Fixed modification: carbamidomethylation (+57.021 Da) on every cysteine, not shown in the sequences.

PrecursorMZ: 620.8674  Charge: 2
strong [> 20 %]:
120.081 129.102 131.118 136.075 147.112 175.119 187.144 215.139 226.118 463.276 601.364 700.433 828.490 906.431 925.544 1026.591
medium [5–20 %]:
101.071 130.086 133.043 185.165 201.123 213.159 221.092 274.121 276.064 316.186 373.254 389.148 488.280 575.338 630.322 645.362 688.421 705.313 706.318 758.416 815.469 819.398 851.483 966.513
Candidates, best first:
  TITPQVLDVVR, probability 0.99
Mods: none; Error: +1.3 ppm; Matched intensity: 54%; Bonds covered: 8 of 10; Protein: Constitutive coactivator of PPAR-gamma-like protein 1 (LOC116305459, A0A6P8IZ60)
Fragment assignments: 175.119 y1; 373.254 y3; 488.280 y4; 601.364 y5; 700.433 y6; 828.490 y7; 925.544 y8; 463.276 y8++; 1026.591 y9; 215.139 b2; 316.186 b3; 187.144 a2; 185.165 internal VL-CO; 213.159 internal VL; 226.118 internal PQ; 101.071 immonium Q
Probable co-eluting peptide: LCDYISLVEK/2 at m/z 620.32, with 147.112 y1; 274.121 b2; 389.148 b3; 575.338 y5; 688.421 y6; 851.483 y7; 966.513 y8

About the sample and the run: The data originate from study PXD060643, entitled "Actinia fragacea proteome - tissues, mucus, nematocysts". The sample was taken from Actinia fragacea. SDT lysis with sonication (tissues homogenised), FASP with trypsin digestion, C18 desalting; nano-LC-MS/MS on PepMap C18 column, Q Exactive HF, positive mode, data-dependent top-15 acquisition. The sample: material: nematocysts; extract: SDT buffer protein extract, trypsin digest. The digesting enzyme was trypsin. The instrument used was Q Exactive HF.